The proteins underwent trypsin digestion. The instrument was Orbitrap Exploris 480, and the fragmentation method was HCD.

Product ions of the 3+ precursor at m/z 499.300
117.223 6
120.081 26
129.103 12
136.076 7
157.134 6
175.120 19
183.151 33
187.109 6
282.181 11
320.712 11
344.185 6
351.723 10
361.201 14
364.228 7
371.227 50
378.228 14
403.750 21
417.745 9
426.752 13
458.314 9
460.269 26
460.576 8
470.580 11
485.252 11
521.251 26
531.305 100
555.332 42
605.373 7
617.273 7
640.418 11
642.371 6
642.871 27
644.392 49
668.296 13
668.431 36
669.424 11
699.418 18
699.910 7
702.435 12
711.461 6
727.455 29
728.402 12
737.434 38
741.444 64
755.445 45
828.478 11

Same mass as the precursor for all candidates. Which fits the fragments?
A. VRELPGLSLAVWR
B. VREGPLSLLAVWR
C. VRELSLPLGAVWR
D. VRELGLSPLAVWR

It is D, VRELGLSPLAVWR. Matched b and y fragment ions: 6 for A, 6 for B, 4 for C and 12 for D.

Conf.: confident
Matched peaks: 120.081: b2-NH3^2, 175.120: y1, 282.181: int PLA, 361.201: y2, 371.227: y6^2, 378.228: b7^2, 417.745: b8-H2O^2, 426.752: b8^2, 460.269: y3, 531.305: y4, 555.332: b5, 644.392: y5, 727.455: a7, 737.434: b7-H2O, 741.444: y6, 755.445: b7, 828.478: y7